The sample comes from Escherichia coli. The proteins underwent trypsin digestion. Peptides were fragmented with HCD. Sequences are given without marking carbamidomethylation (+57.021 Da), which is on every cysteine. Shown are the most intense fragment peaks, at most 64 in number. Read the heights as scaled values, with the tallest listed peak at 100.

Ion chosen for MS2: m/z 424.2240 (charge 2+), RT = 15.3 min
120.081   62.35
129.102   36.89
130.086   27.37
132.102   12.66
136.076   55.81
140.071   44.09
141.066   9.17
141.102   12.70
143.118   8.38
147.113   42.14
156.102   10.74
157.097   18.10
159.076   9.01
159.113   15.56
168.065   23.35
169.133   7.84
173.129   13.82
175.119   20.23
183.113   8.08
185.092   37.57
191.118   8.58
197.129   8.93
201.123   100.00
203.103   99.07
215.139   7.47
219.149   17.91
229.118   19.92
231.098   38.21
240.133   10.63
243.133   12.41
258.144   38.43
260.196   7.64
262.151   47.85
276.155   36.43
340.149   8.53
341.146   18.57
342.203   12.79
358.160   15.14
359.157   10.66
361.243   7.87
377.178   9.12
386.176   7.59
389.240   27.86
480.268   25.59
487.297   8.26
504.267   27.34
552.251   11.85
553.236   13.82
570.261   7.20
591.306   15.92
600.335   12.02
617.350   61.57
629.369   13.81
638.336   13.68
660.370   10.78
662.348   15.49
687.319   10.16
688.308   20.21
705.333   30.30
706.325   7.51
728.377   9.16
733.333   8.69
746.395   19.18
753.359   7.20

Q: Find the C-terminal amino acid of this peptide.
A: K = lysine.

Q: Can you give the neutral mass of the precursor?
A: By the relation M = (m/z − 1.00728) × 2, M is 846.433 Da.

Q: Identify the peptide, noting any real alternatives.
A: TELDIEK
Match probability: 99%

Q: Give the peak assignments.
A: 147.113 [y1+ +K]; 276.155 [y2+ +E]; 389.240 [y3+ +I]; 504.267 [y4+ +D]; 617.350 [y5+ +L]; 746.395 [y6+ +E]; 231.098 [b2+ +TE]; 129.102 [y1-H2O+]; 130.086 [y1-NH3+]; 258.144 [y2-H2O+]; 728.377 [y6-H2O+]; 203.103 [a2+]; 340.149 [int(ELD-H2O)]; 342.203 [int(LDI)]; 358.160 [int(ELD)]

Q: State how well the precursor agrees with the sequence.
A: m/z (calc) = 424.2240; error = 0.0 ppm.

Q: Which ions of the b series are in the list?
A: b2.

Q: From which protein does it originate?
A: Protein GrpE (grpE, Q7ABI1), residues 76 to 82.